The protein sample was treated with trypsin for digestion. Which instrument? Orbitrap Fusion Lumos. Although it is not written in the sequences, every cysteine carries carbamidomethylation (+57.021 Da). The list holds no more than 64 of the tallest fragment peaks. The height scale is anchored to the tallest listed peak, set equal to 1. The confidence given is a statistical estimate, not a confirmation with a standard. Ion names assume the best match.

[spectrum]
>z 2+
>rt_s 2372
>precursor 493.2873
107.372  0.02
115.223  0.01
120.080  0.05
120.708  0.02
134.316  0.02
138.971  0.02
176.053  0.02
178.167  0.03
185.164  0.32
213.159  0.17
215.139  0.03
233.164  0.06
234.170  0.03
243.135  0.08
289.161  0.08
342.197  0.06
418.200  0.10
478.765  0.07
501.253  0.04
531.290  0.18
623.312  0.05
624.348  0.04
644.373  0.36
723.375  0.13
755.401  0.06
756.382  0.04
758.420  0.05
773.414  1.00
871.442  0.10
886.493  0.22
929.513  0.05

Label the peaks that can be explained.
289.16 is y2 +NR, 418.20 is y3 +E, 531.29 is y4 +I, 644.37 is y5 +L, 773.41 is y6 +E, 886.49 is y7 +L, 213.16 is b2 +VL, 342.20 is b3 +E, 755.40 is y6-H2O, 756.38 is y6-NH3, 185.16 is a2, 215.14 is LE-CO internal, 243.14 is LE internal

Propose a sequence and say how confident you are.
VLELIENR
Confidence in the match: secure

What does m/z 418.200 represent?
m/z 418.200 = y3; the last 3 residues (ENR), charge 1+.